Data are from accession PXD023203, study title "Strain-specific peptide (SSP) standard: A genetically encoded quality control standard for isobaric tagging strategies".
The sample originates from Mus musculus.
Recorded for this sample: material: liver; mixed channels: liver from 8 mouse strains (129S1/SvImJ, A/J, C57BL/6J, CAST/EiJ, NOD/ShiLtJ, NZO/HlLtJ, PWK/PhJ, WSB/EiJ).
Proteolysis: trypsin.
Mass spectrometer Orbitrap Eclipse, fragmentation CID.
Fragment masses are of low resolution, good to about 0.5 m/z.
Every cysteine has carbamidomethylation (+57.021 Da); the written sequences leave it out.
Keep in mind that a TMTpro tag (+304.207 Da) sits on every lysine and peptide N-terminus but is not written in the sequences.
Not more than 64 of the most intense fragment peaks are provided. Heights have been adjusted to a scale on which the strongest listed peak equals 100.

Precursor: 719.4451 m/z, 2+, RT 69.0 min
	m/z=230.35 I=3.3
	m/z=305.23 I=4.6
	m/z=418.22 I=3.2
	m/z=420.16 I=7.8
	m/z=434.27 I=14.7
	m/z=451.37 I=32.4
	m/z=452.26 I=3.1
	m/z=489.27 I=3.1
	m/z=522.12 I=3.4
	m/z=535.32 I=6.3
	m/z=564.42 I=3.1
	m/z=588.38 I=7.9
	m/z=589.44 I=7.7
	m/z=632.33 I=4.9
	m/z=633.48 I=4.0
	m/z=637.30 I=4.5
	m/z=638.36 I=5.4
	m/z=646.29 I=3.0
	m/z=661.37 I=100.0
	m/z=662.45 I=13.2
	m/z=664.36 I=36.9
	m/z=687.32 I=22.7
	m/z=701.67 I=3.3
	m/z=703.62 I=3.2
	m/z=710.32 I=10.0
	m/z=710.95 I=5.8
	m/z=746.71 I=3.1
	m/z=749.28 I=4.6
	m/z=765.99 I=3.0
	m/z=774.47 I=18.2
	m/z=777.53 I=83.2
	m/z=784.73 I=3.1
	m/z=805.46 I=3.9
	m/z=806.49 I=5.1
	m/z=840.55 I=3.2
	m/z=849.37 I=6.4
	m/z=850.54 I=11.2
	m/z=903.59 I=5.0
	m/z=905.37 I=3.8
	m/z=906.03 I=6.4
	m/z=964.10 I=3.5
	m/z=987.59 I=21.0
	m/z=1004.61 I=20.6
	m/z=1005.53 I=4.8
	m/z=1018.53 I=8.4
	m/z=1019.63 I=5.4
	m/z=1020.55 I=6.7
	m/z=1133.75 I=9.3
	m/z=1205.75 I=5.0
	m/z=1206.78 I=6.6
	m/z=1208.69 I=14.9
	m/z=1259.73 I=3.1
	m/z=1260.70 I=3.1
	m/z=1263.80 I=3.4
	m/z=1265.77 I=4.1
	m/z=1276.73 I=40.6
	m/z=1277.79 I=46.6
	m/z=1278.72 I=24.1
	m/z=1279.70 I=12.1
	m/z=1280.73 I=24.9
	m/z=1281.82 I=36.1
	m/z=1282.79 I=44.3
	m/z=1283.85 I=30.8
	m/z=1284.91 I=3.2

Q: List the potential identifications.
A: {"ETEIPLK": "very high, 99%"}

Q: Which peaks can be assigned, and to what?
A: 434.27 is b1, 451.37 is y1, 535.32 is b2, 564.42 is y2, 646.29 is b3-H2O, 661.37 is y3, 662.45 is y3 isotope, 664.36 is b3, 710.32 is parent-H2O++, 774.47 is y4, 777.53 is b4, 903.59 is y5, 987.59 is b6, 1004.61 is y6, 1005.53 is y6 isotope

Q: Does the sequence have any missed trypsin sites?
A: There are none.

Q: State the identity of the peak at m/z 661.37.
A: mz=661.37; ion=y3; description=the last 3 residues (PLK), charge 1+